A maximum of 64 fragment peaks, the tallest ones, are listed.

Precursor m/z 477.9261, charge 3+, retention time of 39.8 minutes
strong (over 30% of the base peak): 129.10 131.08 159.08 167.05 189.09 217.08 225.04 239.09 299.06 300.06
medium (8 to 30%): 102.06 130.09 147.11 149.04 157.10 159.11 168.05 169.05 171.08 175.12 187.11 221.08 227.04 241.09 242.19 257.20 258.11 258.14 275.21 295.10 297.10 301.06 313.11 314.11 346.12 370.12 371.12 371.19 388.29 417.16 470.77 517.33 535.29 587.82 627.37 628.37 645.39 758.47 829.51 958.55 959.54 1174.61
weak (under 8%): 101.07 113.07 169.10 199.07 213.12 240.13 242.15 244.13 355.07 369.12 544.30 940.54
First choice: TGVSEEALQEIKK
Conf.: very strong, 99%
Modifications: none; Elemental formula: C61H106N16O23; Mass error: -3.6 ppm; Share of listed intensity explained: 48%; Cleavages seen: 11 of 12; Protein: RNA polymerase sigma factor SigA (rpoD, A0A0K2G9K6); Organism: Nitrospira moscoviensis; Observed mass: 1430.756 Da; Residues whose order the peaks leave open: T1-G2
Interpreted peaks:
  147.11 y1
  275.21 y2
  388.29 y3
  517.33 y4
  645.39 y5
  758.47 y6
  829.51 y7
  958.55 y8
  544.30 y9++
  587.82 y10++
  159.08 b2
  258.14 b3
  129.10 y1-H2O
  130.09 y1-NH3
  257.20 y2-H2O
  627.37 y5-H2O
  628.37 y5-NH3
  940.54 y8-H2O
  470.77 y8-H2O++
  535.29 y9-H2O++
  240.13 b3-H2O
  131.08 a2
  244.13 int(GVS)
  346.12 int(SEE)
  371.19 int(LQE)
  417.16 int(SEEA)
  101.07 imm Q
  102.06 imm E

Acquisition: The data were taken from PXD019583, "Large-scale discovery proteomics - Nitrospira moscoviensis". Sample source (organism): Nitrospira moscoviensis. Conditions of this sample: run type: fraction series; strain: M-1; genome: NZ_CP011801.1; material: cells; medium: NOB mineral salts medium with nitrite; setting: membrane bioreactor, steady state; extract: soluble protein fraction, high pH reversed-phase fractionated; fraction: high pH fraction 2. The protease here was trypsin. Instrument for these spectra: Q Exactive.